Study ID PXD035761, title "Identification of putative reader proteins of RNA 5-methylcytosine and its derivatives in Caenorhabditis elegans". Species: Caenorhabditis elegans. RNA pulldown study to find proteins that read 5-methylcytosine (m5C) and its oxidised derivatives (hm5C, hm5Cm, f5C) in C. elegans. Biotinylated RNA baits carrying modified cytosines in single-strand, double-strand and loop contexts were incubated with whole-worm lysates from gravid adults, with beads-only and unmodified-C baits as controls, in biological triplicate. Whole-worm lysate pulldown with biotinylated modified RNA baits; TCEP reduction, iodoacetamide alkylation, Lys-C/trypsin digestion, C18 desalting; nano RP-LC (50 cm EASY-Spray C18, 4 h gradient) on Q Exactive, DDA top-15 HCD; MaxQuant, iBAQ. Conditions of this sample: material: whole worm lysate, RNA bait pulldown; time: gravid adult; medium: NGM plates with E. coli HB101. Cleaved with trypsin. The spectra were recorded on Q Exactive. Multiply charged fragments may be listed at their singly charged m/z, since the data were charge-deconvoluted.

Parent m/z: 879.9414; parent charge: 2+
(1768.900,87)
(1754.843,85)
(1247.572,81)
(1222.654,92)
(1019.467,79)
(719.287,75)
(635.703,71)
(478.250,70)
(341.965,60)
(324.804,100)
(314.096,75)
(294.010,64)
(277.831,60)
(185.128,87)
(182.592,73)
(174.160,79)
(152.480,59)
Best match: ALVDIVESGLDDEQQK
Probability correct: 60%
Neutral mass: 1757.868 Da
Assigned peaks: 1019.47 (y9), 1247.57 (y11), 185.13 (b2)